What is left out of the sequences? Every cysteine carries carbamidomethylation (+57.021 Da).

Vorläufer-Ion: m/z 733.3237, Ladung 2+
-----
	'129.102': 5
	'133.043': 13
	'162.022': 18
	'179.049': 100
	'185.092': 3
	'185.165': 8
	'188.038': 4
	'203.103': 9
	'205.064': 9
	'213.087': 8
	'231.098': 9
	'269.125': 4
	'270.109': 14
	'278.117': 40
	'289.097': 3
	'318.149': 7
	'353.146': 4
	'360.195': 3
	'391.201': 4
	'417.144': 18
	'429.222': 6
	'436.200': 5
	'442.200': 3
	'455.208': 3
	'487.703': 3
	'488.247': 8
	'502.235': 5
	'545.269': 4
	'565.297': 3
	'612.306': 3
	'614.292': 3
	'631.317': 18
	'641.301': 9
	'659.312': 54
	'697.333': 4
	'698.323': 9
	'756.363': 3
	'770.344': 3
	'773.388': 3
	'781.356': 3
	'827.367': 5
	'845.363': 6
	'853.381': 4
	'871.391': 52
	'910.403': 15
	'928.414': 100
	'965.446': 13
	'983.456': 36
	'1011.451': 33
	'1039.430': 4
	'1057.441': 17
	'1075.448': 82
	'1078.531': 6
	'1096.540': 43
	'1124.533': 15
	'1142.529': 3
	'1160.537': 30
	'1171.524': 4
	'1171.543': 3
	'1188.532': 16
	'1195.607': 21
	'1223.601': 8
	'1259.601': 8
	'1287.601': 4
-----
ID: TETRGNPDGM[Oxidation]LVC
Confidence: 95%
Lower-ranked matches: none in contention
Formula: C57H96N18O23S2
Bonds covered: 10 of 12
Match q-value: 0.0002
Taxon: Caenorhabditis elegans
Specificity: one end was not made by the enzyme
Order taken from the database: T1-E2, T3-R4
Peaks accounted for:
  133.043 imm(C(cam))
  179.049 y1
  203.103 a2
  205.064 internal GM[Oxidation]
  213.087 b2-H2O
  231.098 b2
  269.125 internal GNP
  270.109 internal PDG
  278.117 y2
  318.149 internal GM[Oxidation]L
  360.195 internal M[Oxidation]LV
  391.201 y3
  417.144 internal PDGM[Oxidation]
  429.222 internal TRGN
  436.200 b8++
  488.247 b4
  545.269 b5
  631.317 a6
  641.301 b6-H2O
  659.312 b6
  756.363 b7
  853.381 b8-H2O
  871.391 b8
  910.403 b9-H2O
  928.414 b9
  1011.451 b10-CH4SO
  1057.441 b10-H2O
  1075.448 b10
  1124.533 b11-CH4SO
  1160.537 a11
  1188.532 b11
  1223.601 b12-CH4SO
  1259.601 a12
  1287.601 b12

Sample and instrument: Material from Caenorhabditis elegans was analysed. Conditions of this sample: strain: syp-4::ha(ie29); gfp::cosa-1(meIs8); genotype: HA-tagged SYP-4, GFP-tagged COSA-1; material: meiotic nuclei from germline; time: young adult (48 hours after L1); medium: peptone-enriched nematode growth medium with E. coli OP50; treatment: bait: anti-HA antibody (SYP-4::HA); extract: anti-HA immunoprecipitation, in-gel digestion. Protein digestion was performed with chymotrypsin.